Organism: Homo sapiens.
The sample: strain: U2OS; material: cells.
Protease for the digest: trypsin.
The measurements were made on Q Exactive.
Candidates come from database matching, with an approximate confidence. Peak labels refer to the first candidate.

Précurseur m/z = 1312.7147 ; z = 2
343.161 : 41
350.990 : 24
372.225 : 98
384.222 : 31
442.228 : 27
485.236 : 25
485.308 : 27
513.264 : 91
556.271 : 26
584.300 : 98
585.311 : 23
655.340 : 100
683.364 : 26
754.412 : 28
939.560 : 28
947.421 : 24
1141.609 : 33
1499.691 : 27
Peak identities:
372.225	y4
485.308	y5 +I
939.560	y11
1141.609	y27 2+
343.161	b4
442.228	b5 +V
513.264	b6 +A
584.300	b7 +A
655.340	b8 +A
754.412	b9 +V
Candidate sequences:
1. AAEAVAAAVGTGATTAAVMAAAGIAAIGPAK 90%
Modifications: none
Monoisotopic mass: 2623.4003 Da
Mass error: +5.5 ppm
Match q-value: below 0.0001
From protein: Microtubule-associated protein 1B (MAP1B, P46821)
Location: 791-821
Measured neutral mass: 2623.415 Da
Stretches of unproven order: A1-A4, G10-A20, A21-A26, G28-K31